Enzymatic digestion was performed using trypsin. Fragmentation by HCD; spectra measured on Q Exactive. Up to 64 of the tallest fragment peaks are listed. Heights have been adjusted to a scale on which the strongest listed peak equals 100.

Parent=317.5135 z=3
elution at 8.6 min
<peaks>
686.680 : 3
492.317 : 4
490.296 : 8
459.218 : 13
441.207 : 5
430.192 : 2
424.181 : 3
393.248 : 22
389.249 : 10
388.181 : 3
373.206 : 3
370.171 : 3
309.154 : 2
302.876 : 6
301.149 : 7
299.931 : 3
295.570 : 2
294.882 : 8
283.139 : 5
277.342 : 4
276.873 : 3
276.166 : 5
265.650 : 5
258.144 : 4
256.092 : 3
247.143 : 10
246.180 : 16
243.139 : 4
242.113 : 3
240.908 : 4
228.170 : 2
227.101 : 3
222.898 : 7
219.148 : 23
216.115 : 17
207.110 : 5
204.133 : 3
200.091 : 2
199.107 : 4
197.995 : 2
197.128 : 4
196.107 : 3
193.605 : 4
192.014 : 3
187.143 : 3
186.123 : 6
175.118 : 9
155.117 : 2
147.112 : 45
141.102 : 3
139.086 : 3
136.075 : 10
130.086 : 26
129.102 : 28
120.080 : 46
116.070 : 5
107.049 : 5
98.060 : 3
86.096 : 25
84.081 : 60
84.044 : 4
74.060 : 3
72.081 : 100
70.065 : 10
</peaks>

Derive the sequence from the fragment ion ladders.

Given a precursor m/z of 317.5135 and a charge of 3+, the neutral mass equals 949.519 Da.

y series, C-terminal end first, starting from the mass of water plus a proton (19.018):
y1 147.112: +128.094 = K
y2 246.180: +99.068 = V
y3 393.248: +147.068 = F
y4 492.317: +99.069 = V
Subtract the last y ion from the whole peptide (MH+): 458.21 = residues not identified by this step

The b ions, taken from the N-terminus, build up from a proton (1.007):
b2 186.123: +185.116 = possibly G + K
b3 301.149: +115.026 = D
b4 388.181: +87.032 = S
b5 459.218: +71.037 = A

Together the steps give (185.116 Da)DSAVFVK, with each open stretch written as its mass.

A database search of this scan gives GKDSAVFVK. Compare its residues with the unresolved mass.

The gap of 185.116 is GK, calculated 185.116.
Its calculated mass is 949.523 Da, and the precursor gives 949.519.

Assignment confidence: 99%
Assigned peaks: imm(V) (72.08), imm(K-17) (84.08), imm(F) (120.08), y1 (147.11), y1-18 (129.10), y1-17 (130.09), int. VF-28 (219.15), y3 (393.25), y2 (246.18), b5 (459.22), int. VF (247.14), b3 (301.15), b2 (186.12), b5-18 (441.21), b3-18 (283.14), y3(2+) (197.13), y4 (492.32), int. SAV (258.14), b4 (388.18), b4-18 (370.17), y1(2+) (74.06), y2-18 (228.17)